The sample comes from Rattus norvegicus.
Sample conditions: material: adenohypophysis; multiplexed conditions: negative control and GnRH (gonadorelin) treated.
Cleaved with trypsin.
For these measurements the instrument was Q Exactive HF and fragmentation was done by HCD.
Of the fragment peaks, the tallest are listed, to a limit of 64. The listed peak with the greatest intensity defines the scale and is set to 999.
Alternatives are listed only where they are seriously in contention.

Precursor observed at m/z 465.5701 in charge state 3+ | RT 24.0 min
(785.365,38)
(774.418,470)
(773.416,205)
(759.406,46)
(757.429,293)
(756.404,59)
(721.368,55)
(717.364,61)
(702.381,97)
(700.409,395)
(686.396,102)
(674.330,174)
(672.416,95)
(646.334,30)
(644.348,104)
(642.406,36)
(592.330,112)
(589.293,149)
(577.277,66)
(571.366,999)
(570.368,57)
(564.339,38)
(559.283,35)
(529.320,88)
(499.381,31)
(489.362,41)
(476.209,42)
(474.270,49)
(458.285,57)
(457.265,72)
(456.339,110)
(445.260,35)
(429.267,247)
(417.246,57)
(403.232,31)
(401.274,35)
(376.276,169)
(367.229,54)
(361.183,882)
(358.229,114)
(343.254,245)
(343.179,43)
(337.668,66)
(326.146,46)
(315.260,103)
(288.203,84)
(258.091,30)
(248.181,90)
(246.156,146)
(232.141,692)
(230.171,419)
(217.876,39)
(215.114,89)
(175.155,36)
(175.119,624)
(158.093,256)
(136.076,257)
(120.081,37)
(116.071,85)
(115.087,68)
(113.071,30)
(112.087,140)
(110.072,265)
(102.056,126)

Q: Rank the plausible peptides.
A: [+229.1629]-QAYEPC[+57.0215]LER
Confidence: near certain

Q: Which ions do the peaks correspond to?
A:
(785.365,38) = y6-H2O
(774.418,470) = ?
(773.416,205) = ?
(759.406,46) = ?
(757.429,293) = ?
(756.404,59) = ?
(721.368,55) = b4
(717.364,61) = ?
(702.381,97) = ?
(700.409,395) = ?
(686.396,102) = ?
(674.330,174) = y5
(672.416,95) = ?
(646.334,30) = ?
(644.348,104) = ?
(642.406,36) = ?
(592.330,112) = b3
(589.293,149) = ?
(577.277,66) = y4
(571.366,999) = ?
(570.368,57) = ?
(564.339,38) = a3
(559.283,35) = ?
(529.320,88) = ?
(499.381,31) = ?
(489.362,41) = ?
(476.209,42) = ?
(474.270,49) = ?
(458.285,57) = ?
(457.265,72) = ?
(456.339,110) = ?
(445.260,35) = ?
(429.267,247) = b2
(417.246,57) = y3
(403.232,31) = ?
(401.274,35) = a2
(376.276,169) = ?
(367.229,54) = ?
(361.183,882) = ?
(358.229,114) = b1
(343.254,245) = ?
(343.179,43) = ?
(337.668,66) = y5++
(326.146,46) = ?
(315.260,103) = ?
(288.203,84) = ?
(258.091,30) = ?
(248.181,90) = ?
(246.156,146) = ?
(232.141,692) = ?
(230.171,419) = cleaved tag
(217.876,39) = ?
(215.114,89) = ?
(175.155,36) = ?
(175.119,624) = y1
(158.093,256) = y1-NH3
(136.076,257) = imm. Y
(120.081,37) = ?
(116.071,85) = ?
(115.087,68) = ?
(113.071,30) = ?
(112.087,140) = imm. R-NH3
(110.072,265) = ?
(102.056,126) = imm. E

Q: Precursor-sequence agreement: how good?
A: Theoretical m/z 465.5694; mass error +1.6 ppm.

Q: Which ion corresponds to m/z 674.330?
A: Peak at m/z 674.330, assigned y5: the last 5 residues (PCLER), charge 1+.

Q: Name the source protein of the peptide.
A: Unconventional myosin-Ib (Myo1b, Q05096), residues 636 to 644.

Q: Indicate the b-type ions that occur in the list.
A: b1, b2, b3 and b4.